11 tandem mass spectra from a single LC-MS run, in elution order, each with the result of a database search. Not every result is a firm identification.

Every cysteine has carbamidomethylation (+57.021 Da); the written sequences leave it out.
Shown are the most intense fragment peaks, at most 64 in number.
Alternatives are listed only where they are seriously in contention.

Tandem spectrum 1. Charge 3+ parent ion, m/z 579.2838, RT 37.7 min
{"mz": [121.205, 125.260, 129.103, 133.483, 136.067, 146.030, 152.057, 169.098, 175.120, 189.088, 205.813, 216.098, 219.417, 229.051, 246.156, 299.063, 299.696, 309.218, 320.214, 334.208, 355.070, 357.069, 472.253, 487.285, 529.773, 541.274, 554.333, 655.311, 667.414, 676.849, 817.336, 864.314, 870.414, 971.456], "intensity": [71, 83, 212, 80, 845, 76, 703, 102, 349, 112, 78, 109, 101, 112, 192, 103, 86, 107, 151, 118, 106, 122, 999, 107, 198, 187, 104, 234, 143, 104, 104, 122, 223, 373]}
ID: KKEPAITSQNS[+79.9663]PEAR (confidence 99%)
Annotated peaks:
- b2++, 129.103
- internal-PA, 169.098
- y1+, 175.120
- internal-TS, 189.088
- internal-SQ, 216.098
- y2+, 246.156
- b6++, 334.208
- y4+, 472.253
- y5-H3PO4+, 541.274
- b5+, 554.333
- y6-H3PO4+, 655.311
- b6+, 667.414
- y8-H3PO4+, 870.414
- y9-H3PO4+, 971.456

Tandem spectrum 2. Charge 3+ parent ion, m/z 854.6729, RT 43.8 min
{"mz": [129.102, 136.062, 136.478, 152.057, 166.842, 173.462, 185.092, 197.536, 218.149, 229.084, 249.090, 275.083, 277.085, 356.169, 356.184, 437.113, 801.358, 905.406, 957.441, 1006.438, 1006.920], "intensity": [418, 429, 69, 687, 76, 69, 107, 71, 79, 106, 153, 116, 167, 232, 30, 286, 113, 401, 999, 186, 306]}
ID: M[+15.9949]ECNPSQVNGSRNS[+79.9663]PDECSVAK (confidence 65%) or M[+15.9949]ECNPSQVNGS[+79.9663]RNSPDECSVAK (confidence 15%) or M[+15.9949]ECNPS[+79.9663]QVNGSRNSPDECSVAK (confidence 5%)
These differ only in where the modification sits.
Annotated peaks (best match):
- y1-H2O+, 129.102
- internal-PS, 185.092
- y2+, 218.149
- a2+, 249.090
- internal-CN, 275.083
- b2+, 277.085
- b3+, 437.113
- y15-H3PO4++, 801.358
- y8+, 905.406
- y18-H3PO4++, 957.441
- y18++, 1006.438

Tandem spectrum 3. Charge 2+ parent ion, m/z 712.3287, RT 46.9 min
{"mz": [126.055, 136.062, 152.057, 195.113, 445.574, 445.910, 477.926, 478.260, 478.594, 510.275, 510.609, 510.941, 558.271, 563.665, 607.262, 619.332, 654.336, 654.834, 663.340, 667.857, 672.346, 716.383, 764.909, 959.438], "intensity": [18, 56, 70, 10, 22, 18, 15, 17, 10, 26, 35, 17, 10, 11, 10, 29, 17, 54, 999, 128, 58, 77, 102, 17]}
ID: IPRPS[+79.9663]VSQGCSR (confidence 40%) or IPRPSVS[+79.9663]QGCSR (confidence 35%) or IPRPSVSQGCS[+79.9663]R (confidence 10%)
These differ only in where the modification sits.
Annotated peaks (best match):
- y10-H3PO4++, 558.271
- y5+, 607.262
- prec-H3PO4++, 663.340
- y9-H3PO4+, 959.438

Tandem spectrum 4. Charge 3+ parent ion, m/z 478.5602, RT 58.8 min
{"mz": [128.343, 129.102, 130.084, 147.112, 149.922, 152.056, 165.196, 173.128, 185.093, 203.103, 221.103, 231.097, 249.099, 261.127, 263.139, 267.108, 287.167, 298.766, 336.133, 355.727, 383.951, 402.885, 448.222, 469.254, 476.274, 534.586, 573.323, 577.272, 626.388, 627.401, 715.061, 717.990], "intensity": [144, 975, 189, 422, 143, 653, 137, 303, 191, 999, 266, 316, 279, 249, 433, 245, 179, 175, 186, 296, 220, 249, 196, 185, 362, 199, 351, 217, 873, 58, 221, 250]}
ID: EHSLQVS[+79.9663]PSLEK (confidence 75%) or EHS[+79.9663]LQVSPSLEK (confidence 15%)
These differ only in where the modification sits.
Annotated peaks (best match):
- y1-H2O+, 129.102
- y1-NH3+, 130.084
- y1+, 147.112
- b2-H2O+, 249.099
- b2+, 267.108
- y5++, 287.167
- b3-H2O+, 336.133
- y4+, 476.274
- y5+, 573.323
- b5-H2O+, 577.272

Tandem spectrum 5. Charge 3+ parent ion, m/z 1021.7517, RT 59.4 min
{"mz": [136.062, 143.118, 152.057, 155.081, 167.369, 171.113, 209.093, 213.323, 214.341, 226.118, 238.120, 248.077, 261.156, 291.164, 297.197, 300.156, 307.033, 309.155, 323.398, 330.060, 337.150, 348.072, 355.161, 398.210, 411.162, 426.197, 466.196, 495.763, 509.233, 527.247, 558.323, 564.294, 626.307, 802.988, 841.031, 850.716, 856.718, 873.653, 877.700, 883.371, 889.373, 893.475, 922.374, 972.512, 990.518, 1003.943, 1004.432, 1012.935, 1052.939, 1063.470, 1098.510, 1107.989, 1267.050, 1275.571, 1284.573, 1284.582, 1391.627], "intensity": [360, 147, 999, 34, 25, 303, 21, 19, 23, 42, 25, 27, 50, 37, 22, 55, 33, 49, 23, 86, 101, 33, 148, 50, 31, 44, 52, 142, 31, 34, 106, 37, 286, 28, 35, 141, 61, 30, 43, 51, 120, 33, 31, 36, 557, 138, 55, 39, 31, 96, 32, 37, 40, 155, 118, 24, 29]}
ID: VAEPGAEATSSTGEES[+79.9663]GS[+79.9663]EHPPAVPMHNK (confidence 15%) or VAEPGAEATSS[+79.9663]TGEESGS[+79.9663]EHPPAVPMHNK (confidence 10%) or VAEPGAEATS[+79.9663]STGEESGS[+79.9663]EHPPAVPMHNK (confidence 10%) or VAEPGAEATSS[+79.9663]TGEES[+79.9663]GSEHPPAVPMHNK (confidence 5%) or something unlisted (confidence 60%)
These differ only in where the modification sits.
Annotated peaks (best match):
- a2+, 143.118
- b2+, 171.113
- internal-PGA, 226.118
- y2+, 261.156
- b3+, 300.156
- internal-AEPG, 355.161
- y3+, 398.210
- internal-PGAEA, 426.197
- y9++, 495.763
- internal-PGAEAT, 527.247
- y10++, 564.294
- y5+, 626.307
- y8+, 893.475
- y9+, 990.518

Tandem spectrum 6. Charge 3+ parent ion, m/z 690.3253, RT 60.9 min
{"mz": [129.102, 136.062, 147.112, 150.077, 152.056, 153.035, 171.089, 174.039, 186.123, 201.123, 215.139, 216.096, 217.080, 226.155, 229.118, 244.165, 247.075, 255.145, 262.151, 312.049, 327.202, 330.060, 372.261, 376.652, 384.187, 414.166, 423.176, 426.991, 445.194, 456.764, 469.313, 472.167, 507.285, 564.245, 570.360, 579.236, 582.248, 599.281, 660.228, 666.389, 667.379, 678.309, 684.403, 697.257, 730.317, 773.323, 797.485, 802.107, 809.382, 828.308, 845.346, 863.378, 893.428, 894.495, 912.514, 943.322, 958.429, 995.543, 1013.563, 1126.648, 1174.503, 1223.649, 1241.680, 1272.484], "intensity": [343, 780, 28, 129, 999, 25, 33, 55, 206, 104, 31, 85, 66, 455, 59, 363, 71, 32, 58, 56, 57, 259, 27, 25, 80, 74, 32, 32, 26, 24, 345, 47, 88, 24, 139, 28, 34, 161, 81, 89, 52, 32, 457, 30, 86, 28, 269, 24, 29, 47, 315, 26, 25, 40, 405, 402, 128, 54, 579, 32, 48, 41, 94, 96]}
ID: GKS[+79.9663]ESQMDITDINTPKPK (confidence 80%) or GKSES[+79.9663]QMDITDINTPKPK (confidence 20%)
These differ only in where the modification sits.
Annotated peaks (best match):
- y1-H2O+, 129.102
- y1+, 147.112
- b2+, 186.123
- internal-DI-CO, 201.123
- internal-IT, 215.139
- internal-SQ, 216.096
- internal-ES, 217.080
- y2-H2O+, 226.155
- internal-DI, 229.118
- y2+, 244.165
- internal-MD, 247.075
- b3-H3PO4+, 255.145
- internal-TPK, 327.202
- y3+, 372.261
- b4-H3PO4+, 384.187
- b8-H3PO4++, 423.176
- internal-DITD, 445.194
- y8++, 456.764
- y4+, 469.313
- b8++, 472.167
- y9++, 507.285
- y5+, 570.360
- b10++, 579.236
- b6-H3PO4+, 599.281
- y6-H2O+, 666.389
- y6-NH3+, 667.379
- y6+, 684.403
- b6+, 697.257
- b7-H3PO4+, 730.317
- y7+, 797.485
- b8-H3PO4+, 845.346
- y16-H3PO4++, 893.428
- y8-H2O+, 894.495
- y8+, 912.514
- b8+, 943.322
- b9-H3PO4+, 958.429
- y9-H2O+, 995.543
- y9+, 1013.563
- y10+, 1126.648
- b11-H3PO4+, 1174.503
- y11-H2O+, 1223.649
- y11+, 1241.680
- b11+, 1272.484

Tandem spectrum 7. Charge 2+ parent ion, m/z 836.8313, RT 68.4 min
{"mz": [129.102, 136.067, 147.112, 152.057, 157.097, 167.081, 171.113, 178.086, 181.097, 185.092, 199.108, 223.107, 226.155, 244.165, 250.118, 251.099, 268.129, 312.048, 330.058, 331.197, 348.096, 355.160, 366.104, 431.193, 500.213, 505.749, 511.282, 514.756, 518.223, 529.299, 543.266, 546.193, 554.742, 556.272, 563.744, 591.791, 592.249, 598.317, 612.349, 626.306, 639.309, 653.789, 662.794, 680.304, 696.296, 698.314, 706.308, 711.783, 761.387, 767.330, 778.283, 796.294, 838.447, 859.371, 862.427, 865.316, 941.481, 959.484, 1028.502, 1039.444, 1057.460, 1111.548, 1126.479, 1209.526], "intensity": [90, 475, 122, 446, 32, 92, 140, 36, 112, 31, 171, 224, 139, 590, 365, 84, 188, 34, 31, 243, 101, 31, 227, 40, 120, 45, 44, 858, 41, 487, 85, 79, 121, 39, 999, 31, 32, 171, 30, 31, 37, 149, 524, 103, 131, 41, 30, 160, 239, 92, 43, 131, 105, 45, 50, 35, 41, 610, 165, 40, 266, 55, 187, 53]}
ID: YSPTS[+79.9663]PTYS[+79.9663]PTSPK (confidence 98%)
Annotated peaks:
- y1-H2O+, 129.102
- y1+, 147.112
- internal-SP-CO, 157.097
- internal-SP-H2O, 167.081
- internal-PT-CO, 171.113
- internal-PT-H2O, 181.097
- internal-SP, 185.092
- internal-PT, 199.108
- a2+, 223.107
- y2-H2O+, 226.155
- y2+, 244.165
- b2+, 251.099
- y3+, 331.197
- internal-PTS[+79.9663]-H2O, 348.096
- internal-PTS[+79.9663], 366.104
- b4-H2O+, 431.193
- y5-H2O+, 511.282
- b5-H3PO4+, 518.223
- y5+, 529.299
- y10-H3PO4++, 563.744
- y6-H3PO4+, 598.317
- y12-H3PO4++, 662.794
- y6+, 696.296
- y13-H3PO4++, 706.308
- y12++, 711.783
- y7-H3PO4+, 761.387
- b7-H2O+, 796.294
- y7+, 859.371
- y8-H3PO4+, 862.427
- y9-H3PO4+, 959.484
- y9-H2O+, 1039.444
- y9+, 1057.460
- y10-H3PO4+, 1126.479

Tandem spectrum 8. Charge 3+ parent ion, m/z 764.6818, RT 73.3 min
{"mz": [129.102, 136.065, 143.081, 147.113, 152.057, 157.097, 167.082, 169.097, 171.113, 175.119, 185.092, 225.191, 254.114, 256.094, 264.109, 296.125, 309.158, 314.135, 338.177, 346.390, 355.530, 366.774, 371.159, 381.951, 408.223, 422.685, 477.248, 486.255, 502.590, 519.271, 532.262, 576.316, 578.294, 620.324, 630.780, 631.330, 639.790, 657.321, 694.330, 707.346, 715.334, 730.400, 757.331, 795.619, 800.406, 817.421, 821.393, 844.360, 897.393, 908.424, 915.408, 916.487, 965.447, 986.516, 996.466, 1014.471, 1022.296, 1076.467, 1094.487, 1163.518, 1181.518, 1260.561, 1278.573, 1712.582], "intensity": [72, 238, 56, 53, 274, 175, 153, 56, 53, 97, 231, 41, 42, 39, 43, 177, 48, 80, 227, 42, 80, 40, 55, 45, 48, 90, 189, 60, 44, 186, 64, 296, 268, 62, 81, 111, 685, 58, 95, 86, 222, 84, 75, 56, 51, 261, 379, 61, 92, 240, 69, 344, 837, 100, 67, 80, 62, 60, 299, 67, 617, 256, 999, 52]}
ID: T[+79.9663]PAAPASPAAVPSEGSGGSTTGWR (confidence 55%) or TPAAPAS[+79.9663]PAAVPSEGSGGSTTGWR (confidence 40%)
These differ only in where the modification sits.
Annotated peaks (best match):
- internal-AA, 143.081
- internal-SP-CO, 157.097
- internal-SP-H2O, 167.082
- internal-PA, 169.097
- internal-AV, 171.113
- y1+, 175.119
- internal-SP, 185.092
- internal-PSE-H2O, 296.125
- internal-PSE, 314.135
- internal-PSEG, 371.159
- internal-PAAPA, 408.223
- y4+, 519.271
- b7-H3PO4+, 578.294
- y5+, 620.324
- y13-H2O++, 630.780
- y13++, 639.790
- y6+, 707.346
- b10-H3PO4+, 817.421
- y8+, 821.393
- b9+, 844.360
- b10-H2O+, 897.393
- y9+, 908.424
- b10+, 915.408
- b11-H3PO4+, 916.487
- y10+, 965.447
- b11-H2O+, 996.466
- b11+, 1014.471
- y11-H2O+, 1076.467
- y11+, 1094.487
- y12-H2O+, 1163.518
- y12+, 1181.518
- y13-H2O+, 1260.561
- y13+, 1278.573

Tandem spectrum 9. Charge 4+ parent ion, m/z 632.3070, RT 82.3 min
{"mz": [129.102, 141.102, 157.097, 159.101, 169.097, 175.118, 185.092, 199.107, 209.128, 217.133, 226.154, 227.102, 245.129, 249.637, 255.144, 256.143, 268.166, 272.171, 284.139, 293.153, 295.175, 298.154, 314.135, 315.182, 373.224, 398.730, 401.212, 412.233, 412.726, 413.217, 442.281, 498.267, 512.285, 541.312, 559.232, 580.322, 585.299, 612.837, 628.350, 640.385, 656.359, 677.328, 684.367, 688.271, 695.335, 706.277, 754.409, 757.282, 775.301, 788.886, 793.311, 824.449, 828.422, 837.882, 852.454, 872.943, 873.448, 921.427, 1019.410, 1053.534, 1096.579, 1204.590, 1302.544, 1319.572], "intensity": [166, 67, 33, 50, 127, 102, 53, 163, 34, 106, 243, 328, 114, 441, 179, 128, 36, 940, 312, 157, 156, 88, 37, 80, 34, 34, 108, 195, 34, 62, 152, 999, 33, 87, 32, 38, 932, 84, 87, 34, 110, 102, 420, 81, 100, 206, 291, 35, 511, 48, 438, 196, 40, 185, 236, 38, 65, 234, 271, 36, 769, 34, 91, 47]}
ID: KPS[+79.9663]PSESPEPWKPFPAVSPEPR (confidence 98%)
Annotated peaks:
- internal-PA-CO, 141.102
- internal-PS-CO, 157.097
- internal-PA, 169.097
- y1+, 175.118
- internal-PS, 185.092
- internal-PE-CO, 199.107
- b2-NH3+, 209.128
- internal-PF-CO, 217.133
- b2+, 226.154
- internal-PE, 227.102
- internal-PF, 245.129
- y4++, 249.637
- y2-NH3+, 255.144
- internal-PW-CO, 256.143
- internal-PAV, 268.166
- y2+, 272.171
- internal-PW, 284.139
- y5++, 293.153
- b3-H3PO4+, 295.175
- internal-PSE, 314.135
- internal-WK, 315.182
- internal-KPF, 373.224
- y3+, 401.212
- internal-PWK, 412.233
- internal-PFPA, 413.217
- y4+, 498.267
- internal-PFPAV, 512.285
- b5-H2O+, 559.232
- y5+, 585.299
- y11++, 612.837
- internal-PWKPF, 656.359
- y6+, 684.367
- b6-H2O+, 688.271
- b7-H3PO4+, 695.335
- b6+, 706.277
- y13++, 754.409
- b7-H2O+, 775.301
- b14-H3PO4++, 788.886
- b7+, 793.311
- b14++, 837.882
- y8+, 852.454
- b16-H3PO4++, 872.943
- b16-H3PO4++ isotope, 873.448
- b9-H3PO4+, 921.427
- b9+, 1019.410
- y10+, 1096.579
- b11+, 1302.544

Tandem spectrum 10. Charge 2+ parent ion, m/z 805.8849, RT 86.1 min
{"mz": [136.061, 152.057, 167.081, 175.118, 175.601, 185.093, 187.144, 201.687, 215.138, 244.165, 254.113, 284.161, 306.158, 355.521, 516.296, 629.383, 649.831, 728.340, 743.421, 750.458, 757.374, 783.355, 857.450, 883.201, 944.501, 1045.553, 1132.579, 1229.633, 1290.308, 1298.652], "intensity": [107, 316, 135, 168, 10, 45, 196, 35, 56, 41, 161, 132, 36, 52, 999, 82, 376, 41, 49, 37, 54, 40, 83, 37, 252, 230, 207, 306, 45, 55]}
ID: TIS[+79.9663]PSTSNNIPLMR (confidence 99%)
Annotated peaks:
- internal-PS-H2O, 167.081
- y1+, 175.118
- internal-PS, 185.093
- a2+, 187.144
- b2+, 215.138
- b3-H3PO4+, 284.161
- y2+, 306.158
- y4+, 516.296
- y5+, 629.383
- y12-H3PO4++, 649.831
- y6+, 743.421
- y7+, 857.450
- y8+, 944.501
- y9+, 1045.553
- y10+, 1132.579
- y11+, 1229.633
- y12-H3PO4+, 1298.652

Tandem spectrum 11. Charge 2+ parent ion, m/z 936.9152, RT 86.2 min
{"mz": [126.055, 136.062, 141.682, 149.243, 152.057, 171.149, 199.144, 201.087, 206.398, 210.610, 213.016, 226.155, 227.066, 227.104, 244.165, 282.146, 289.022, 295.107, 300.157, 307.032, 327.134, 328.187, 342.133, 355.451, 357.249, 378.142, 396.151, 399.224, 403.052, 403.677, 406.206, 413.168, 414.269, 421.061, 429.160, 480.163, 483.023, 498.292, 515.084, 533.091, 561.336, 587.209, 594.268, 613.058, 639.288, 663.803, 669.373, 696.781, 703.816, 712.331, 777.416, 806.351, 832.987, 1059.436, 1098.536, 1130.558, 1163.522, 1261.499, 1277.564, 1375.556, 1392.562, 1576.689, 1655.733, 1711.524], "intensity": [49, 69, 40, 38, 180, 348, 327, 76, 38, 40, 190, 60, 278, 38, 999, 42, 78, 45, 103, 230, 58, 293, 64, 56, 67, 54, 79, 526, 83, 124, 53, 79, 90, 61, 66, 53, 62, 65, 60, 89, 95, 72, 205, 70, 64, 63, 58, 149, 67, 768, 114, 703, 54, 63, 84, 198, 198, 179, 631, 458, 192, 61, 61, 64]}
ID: VVEAVNSDS[+79.9663]DSEFGIPK (confidence 90%) or VVEAVNS[+79.9663]DSDSEFGIPK (confidence 5%)
These differ only in where the modification sits.
Annotated peaks (best match):
- a2+, 171.149
- b2+, 199.144
- internal-EA, 201.087
- y2-H2O+, 226.155
- y2+, 244.165
- internal-VEA-H2O, 282.146
- internal-VEA, 300.157
- b3+, 328.187
- y3+, 357.249
- b4+, 399.224
- y4+, 414.269
- b5+, 498.292
- y5+, 561.336
- y12-H3PO4++, 639.288
- y7+, 777.416
- y9+, 1059.436
- y11-H3PO4+, 1163.522
- y11+, 1261.499
- y12-H3PO4+, 1277.564
- y12+, 1375.556

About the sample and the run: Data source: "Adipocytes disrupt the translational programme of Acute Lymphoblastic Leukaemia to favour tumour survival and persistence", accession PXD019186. The sample is from Homo sapiens. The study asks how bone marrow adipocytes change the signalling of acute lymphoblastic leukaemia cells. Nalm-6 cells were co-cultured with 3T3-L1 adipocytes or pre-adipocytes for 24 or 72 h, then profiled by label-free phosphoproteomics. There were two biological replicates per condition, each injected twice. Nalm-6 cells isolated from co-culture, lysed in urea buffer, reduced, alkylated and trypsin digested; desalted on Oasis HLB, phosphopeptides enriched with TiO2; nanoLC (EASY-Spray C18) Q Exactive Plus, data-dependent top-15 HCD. Experimental condition: strain: Nalm-6; material: leukaemia cells isolated from co-culture; health: acute lymphoblastic leukaemia; medium: RPMI 1640 with 10% FBS; extract: phosphopeptides (TiO2 enrichment). Digestion of the proteins employed trypsin.